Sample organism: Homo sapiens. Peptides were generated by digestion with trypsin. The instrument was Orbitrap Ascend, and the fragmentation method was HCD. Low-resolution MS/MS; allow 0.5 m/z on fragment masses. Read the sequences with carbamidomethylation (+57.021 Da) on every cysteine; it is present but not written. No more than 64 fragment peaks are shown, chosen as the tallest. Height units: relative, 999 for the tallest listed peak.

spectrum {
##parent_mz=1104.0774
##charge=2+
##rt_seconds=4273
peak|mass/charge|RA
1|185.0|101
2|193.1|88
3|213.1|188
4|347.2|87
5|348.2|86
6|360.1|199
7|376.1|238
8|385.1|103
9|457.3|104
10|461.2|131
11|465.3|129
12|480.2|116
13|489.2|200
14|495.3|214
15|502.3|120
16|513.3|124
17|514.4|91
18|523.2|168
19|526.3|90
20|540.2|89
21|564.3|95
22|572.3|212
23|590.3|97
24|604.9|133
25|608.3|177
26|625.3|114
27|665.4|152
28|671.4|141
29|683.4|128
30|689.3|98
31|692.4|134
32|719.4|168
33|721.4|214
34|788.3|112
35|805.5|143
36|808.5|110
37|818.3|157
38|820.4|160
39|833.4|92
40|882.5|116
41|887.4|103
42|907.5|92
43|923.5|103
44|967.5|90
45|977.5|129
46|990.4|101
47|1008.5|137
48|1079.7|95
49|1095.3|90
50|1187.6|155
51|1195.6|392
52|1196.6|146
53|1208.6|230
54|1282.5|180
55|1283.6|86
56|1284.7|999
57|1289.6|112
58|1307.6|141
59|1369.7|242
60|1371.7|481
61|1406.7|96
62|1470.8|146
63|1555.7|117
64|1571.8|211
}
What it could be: {"FPDYLTVSPPIGDLQVFYK[+8.0142]": 0.99}
PTMs: a heavy SILAC label on K19; Calculated mass: 2206.1442 Da; Explained intensity: 39%; Cleavages seen: 12 of 18; Protein match: Arginine--tRNA ligase, cytoplasmic (RARS1, P54136); Taxon: Homo sapiens
Fragment annotation: [(360.1, "b(3)"), (465.3, "y(3)"), (495.3, "a(4)"), (523.2, "b(4)"), (564.3, "y(4)"), (608.3, "a(5)"), (692.4, "y(5)"), (719.4, "b(6)-H2O"), (805.5, "y(6)"), (818.3, "b(7)-H2O"), (923.5, "b(8)"), (977.5, "y(8)"), (1095.3, "precursor-H2O(2+)"), (1187.6, "y(10)"), (1284.7, "y(11)"), (1371.7, "y(12)"), (1470.8, "y(13)"), (1571.8, "y(14)")]